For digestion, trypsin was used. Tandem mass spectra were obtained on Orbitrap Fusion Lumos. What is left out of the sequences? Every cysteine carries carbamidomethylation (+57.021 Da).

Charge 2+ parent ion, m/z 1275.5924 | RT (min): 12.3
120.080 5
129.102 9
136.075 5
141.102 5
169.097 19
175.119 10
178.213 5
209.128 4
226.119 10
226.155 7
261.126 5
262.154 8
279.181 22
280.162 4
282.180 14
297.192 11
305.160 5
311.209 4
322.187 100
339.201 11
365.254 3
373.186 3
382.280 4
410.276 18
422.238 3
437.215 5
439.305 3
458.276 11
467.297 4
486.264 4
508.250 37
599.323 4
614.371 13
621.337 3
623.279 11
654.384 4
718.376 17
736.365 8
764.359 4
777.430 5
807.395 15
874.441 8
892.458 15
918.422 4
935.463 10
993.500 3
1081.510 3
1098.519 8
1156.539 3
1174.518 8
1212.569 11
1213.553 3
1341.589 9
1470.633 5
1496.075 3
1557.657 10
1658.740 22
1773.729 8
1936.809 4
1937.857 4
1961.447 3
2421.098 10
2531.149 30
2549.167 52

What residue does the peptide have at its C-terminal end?
Arginine, i.e. R.

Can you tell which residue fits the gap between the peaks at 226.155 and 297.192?
A difference of 71.037 is observed; it matches alanine (A), residue mass 71.037.

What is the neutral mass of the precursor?
Using (m/z − 1.00728) × 2, the mass is 2549.170 Da.

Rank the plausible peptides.
KPALGFYDTSEENYQALDADFR [99%]

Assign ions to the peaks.
120.08 [imm(F)] | 136.08 [imm(Y)] | 141.10 [PA-28 internal] | 169.10 [PA internal] | 175.12 [y1] | 209.13 [b2-17] | 226.16 [b2] | 279.18 [b3-18] | 280.16 [b3-17] | 282.18 [PAL internal] | 297.19 [b3] | 305.16 [y2-17] | 322.19 [y2] | 339.20 [PALG internal] | 382.28 [a4] | 410.28 [b4] | 437.22 [y3] | 439.31 [a5] | 467.30 [b5] | 508.25 [y4] | 614.37 [b6] | 623.28 [y5] | 736.37 [y6] | 777.43 [b7] | 807.40 [y7] | 874.44 [b8-18] | 892.46 [b8] | 918.42 [y8-17] | 935.46 [y8] | 993.50 [b9] | 1081.51 [y9-17] | 1098.52 [y9] | 1212.57 [y10] | 1341.59 [y11] | 1470.63 [y12] | 1557.66 [y13] | 1658.74 [y14] | 1773.73 [y15] | 1936.81 [y16]

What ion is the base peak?
m/z 322.187 is identified as y2, representing the last 2 residues (FR), charge 1+.

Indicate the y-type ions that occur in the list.
y1, y2, y3, y4, y5, y6, y7, y8, y9, y10, y11, y12, y13, y14, y15 and y16.

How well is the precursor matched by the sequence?
The theoretical value, m/z 1275.5928, yields a relative error of -0.3 ppm.